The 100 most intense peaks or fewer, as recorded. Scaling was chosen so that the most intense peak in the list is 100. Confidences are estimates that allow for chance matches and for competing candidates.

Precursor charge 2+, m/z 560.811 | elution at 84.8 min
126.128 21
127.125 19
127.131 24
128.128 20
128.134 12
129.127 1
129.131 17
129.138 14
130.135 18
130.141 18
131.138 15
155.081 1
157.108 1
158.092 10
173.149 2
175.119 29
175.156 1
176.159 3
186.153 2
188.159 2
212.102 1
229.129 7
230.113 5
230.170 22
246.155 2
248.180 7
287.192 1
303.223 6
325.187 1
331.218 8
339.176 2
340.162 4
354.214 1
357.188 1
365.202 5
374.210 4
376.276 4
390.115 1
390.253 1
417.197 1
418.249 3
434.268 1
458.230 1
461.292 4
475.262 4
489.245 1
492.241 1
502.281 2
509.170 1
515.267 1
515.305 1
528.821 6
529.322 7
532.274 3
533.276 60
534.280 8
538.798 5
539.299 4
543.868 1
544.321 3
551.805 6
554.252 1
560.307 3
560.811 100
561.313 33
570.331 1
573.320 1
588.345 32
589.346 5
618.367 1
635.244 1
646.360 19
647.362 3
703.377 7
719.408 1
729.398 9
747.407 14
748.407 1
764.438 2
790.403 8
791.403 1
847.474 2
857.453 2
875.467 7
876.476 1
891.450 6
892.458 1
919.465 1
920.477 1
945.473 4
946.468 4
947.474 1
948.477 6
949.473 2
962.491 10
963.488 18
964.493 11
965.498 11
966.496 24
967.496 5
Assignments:
ion	m/z
y1 +R	175.119
y2 +A	246.155
y3 +Q	374.210
y4 +T	475.262
y5 +I	588.345
y6 +D	703.377
y7 +S	790.403
b1 +(+229.16)-T	331.218
b2 +S	418.249
b3 +D	533.276
b4 +I	646.360
b5 +T	747.407
b6 +Q	875.467
y1-H2O	157.108
y1-NH3	158.092
y2-NH3	229.129
y3-NH3	357.188
y5-H2O	570.331
b3-H2O	515.267
b5-H2O	729.398
b6-H2O	857.453
a1	303.223
a2	390.253
a4	618.367
a5	719.408
a6	847.474
p-H2O^2	551.805
p^2	560.811
TQ-H2O internal	212.102
TQ internal	230.113
SDIT internal	417.197
whole tag	230.170
reporter ion	126.128
reporter ion	127.125
reporter ion	127.131
reporter ion	128.128
reporter ion	128.134
reporter ion	129.127
reporter ion	129.131
reporter ion	129.138
reporter ion	130.135
reporter ion	130.141
reporter ion	131.138
b3+i	534.280
p^2+i	561.313
y5+i	589.346
b4+i	647.362
b5+i	748.407
y7+i	791.403
b6+i	876.476
Likeliest peptide: (+229.16)-TSDITQAR
Confidence in the match: secure, 99%
Elemental formula: C43[13C]4H82N13[15N]O17
Theoretical neutral mass: 1119.6087 Da
Matched intensity: 76%
Backbone bonds with an ion: 7 of 7
Protein: Interferon regulatory factor 2 (IRF2, P14316)
Location: 338-345
Order not fixed by the main ion series: none

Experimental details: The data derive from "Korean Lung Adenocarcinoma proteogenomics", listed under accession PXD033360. The sample was sourced from Homo sapiens. Recorded for this sample: material: lung tissue; clinical group: never-smoker lung adenocarcinoma without EGFR or ALK alteration; extract: tryptic peptides, high-pH reversed-phase fraction, global proteome; fraction: 24. The digest was prepared with trypsin. Instrument and fragmentation method: Q Exactive, HCD.